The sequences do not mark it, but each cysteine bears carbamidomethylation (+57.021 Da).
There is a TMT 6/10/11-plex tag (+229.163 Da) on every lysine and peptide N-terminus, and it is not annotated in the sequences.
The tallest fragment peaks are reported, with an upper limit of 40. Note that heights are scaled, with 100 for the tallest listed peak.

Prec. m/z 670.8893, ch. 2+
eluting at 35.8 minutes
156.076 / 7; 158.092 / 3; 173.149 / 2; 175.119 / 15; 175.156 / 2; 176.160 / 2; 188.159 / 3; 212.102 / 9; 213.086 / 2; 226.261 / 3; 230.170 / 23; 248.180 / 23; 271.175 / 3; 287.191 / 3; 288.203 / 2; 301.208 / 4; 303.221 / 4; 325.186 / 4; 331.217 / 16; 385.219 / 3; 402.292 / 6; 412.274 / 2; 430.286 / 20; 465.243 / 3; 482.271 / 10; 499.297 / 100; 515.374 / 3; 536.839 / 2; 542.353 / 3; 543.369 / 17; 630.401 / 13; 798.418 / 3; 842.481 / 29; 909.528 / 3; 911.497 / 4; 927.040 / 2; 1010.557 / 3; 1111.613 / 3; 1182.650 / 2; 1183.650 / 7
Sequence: TVISPDPNLR
Match confidence: firm, 99%
Molecular formula: C56[13C]4H102N15[15N]O18 | Mass error: -1.6 ppm | Share of listed intensity explained: 79% | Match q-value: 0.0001 | Source protein: DNA-directed RNA polymerase III subunit RPC1 (POLR3A, O14802) | Protein positions: 367-376 | Measured neutral mass: 1339.764 Da
Ions assigned: 175.119 = y1, 288.203 = y2, 499.297 = y4, 911.497 = y8, 1010.557 = y9, 331.217 = b1, 430.286 = b2, 543.369 = b3, 630.401 = b4, 842.481 = b6, 158.092 = y1-NH3, 271.175 = y2-NH3, 385.219 = y3-NH3, 482.271 = y4-NH3, 412.274 = b2-H2O, 303.221 = a1, 402.292 = a2, 515.374 = a3, 212.102 = internal PN, 213.086 = internal PD, 325.186 = internal PNL, 230.170 = intact tag

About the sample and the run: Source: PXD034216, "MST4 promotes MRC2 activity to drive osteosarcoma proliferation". The sample derives from Homo sapiens. Sample details: strain: SaOS-2; material: osteosarcoma cells; tmt mix: MST4 overexpression and empty vector control, three replicates each. The proteins underwent trypsin digestion. How were the spectra acquired? On Orbitrap Fusion, using HCD.